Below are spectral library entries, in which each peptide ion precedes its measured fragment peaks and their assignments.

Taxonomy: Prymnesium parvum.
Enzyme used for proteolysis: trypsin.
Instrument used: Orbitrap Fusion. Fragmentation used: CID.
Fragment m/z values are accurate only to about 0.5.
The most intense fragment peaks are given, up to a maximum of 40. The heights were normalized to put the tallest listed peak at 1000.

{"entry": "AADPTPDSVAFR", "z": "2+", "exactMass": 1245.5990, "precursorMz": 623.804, "peak_list": [[199.1,31],[258.1,109,"b3+"],[322.2,38,"y2+"],[342.2,68],[350.1,31],[393.3,71,"y3+"],[396.2,37,"y7++"],[413.3,95],[438.2,81,"b5-H2O+"],[456.2,159,"b5+"],[486.3,114,"y9-H2O++"],[495.3,1000,"y9++"],[495.8,35],[498.3,43],[526.3,444],[527.3,114],[543.8,68,"y10-H2O++"],[552.8,631,"y10++"],[560.3,36],[579.3,51,"y5+"],[588.3,30,"y11++"],[592.2,182],[593.2,46],[614.3,341],[614.8,572,"parent-H2O++"],[654.4,105],[655.3,31],[720.3,560],[721.3,141],[791.4,495,"y7+"],[804.3,48],[833.4,45],[854.4,49,"b9+"],[892.5,48,"y8+"],[896.5,38],[904.4,118],[905.4,56],[989.5,389,"y9+"],[1072.6,32,"b11+"],[1104.5,58,"y10+"]]}
Posterior probability: 99%